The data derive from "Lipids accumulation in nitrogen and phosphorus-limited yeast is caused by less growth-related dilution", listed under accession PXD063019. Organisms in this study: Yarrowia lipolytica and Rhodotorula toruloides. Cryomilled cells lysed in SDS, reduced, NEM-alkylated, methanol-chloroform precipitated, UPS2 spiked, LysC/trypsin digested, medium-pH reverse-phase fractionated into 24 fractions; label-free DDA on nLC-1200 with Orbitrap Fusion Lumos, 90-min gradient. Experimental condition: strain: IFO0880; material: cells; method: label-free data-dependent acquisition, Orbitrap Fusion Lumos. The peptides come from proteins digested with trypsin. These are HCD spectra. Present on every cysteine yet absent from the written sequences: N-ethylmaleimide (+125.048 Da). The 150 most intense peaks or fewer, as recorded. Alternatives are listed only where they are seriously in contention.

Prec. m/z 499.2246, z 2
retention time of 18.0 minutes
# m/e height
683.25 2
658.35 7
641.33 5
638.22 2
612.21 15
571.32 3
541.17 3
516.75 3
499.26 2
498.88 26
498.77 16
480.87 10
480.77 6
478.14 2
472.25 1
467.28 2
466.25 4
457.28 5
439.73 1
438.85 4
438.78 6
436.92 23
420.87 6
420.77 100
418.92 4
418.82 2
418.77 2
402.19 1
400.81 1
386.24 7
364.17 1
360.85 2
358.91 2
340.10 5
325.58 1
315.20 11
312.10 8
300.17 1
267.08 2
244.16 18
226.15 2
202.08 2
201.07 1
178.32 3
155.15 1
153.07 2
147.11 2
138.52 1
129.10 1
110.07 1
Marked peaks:
m/z 147.11: y1
m/z 244.16: y2
m/z 315.20: y3
m/z 386.24: y4
m/z 457.28: y5
m/z 571.32: y6
m/z 658.35: y7
m/z 340.10: b2
m/z 541.17: b4
m/z 612.21: b5
m/z 683.25: b6
m/z 129.10: y1-H2O
m/z 226.15: y2-H2O
m/z 641.33: y7-NH3
m/z 312.10: a2
Best match: [Glu->pyro-Glu]-ECSNAAAPK
Probability: 0.90
Modifications: cyclisation to pyroglutamate on the N-terminus
Formula: C41H64N12O15S
Calculated mass: 996.4335 Da
Error: +1.2 ppm
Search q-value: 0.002
Neutral mass: 996.435 Da